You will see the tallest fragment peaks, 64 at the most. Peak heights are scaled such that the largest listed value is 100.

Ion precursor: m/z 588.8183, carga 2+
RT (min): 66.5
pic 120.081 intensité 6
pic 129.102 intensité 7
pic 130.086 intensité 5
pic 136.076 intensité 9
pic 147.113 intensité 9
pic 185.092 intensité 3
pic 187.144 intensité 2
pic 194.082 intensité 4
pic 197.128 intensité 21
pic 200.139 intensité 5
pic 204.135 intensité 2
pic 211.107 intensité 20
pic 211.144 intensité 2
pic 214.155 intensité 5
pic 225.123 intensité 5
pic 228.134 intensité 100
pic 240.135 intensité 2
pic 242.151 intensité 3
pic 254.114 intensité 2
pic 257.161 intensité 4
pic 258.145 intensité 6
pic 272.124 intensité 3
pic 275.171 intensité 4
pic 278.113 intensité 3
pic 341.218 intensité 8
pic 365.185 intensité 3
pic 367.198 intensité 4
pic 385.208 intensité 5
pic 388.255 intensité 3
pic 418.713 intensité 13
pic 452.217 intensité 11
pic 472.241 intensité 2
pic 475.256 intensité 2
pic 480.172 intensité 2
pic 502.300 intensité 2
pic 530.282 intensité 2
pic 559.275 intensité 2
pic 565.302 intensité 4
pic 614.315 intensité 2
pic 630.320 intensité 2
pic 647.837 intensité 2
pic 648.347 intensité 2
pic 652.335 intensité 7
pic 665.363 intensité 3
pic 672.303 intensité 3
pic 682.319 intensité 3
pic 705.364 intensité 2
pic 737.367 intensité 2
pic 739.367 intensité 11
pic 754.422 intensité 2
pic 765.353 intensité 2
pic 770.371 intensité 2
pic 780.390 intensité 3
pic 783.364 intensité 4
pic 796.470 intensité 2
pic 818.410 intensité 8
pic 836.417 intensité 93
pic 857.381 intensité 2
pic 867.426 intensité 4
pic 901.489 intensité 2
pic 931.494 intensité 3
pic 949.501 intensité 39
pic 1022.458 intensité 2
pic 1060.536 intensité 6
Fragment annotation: 147.113 (y1 +K); 365.185 (y3 +SM); 452.217 (y4 +S); 565.302 (y5 +L); 652.335 (y6 +S); 739.367 (y7 +S); 836.417 (y8 +P); 418.713 (y8 2+); 949.501 (y9 +L); 475.256 (y9 2+); 228.134 (b2 +VQ); 341.218 (b3 +L); 129.102 (y1-H2O); 130.086 (y1-NH3); 818.410 (y8-H2O); 931.494 (y9-H2O); 1060.536 (y10-NH3); 530.282 (y10-H2O 2+); 211.107 (b2-NH3); 200.139 (a2); 185.092 (PS internal); 211.144 (LP internal); 214.155 (QL-CO internal); 242.151 (QL internal); 254.114 (PSS-H2O internal); 272.124 (PSS internal); 385.208 (LPSS internal); 472.241 (PSSLS internal); 559.275 (PSSLSS internal)
Proposed peptides:
1. VQLPSSLSSMK - 99%
Modified residues: none; Molecular formula: C50H89N13O17S; Monoisotopic mass: 1175.6220 Da; Bonds covered: 8 of 10

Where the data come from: The specimen is from Trichoplusia ni. Conditions of this sample: strain: High Five cells; material: purified recombinant human UBR4/KCMF1/CALM1 complex with copurified insect proteins; extract: HisTrap affinity and size-exclusion purification. The proteins were cleaved with trypsin. Instrument: Orbitrap Exploris 480 (fragmentation by HCD).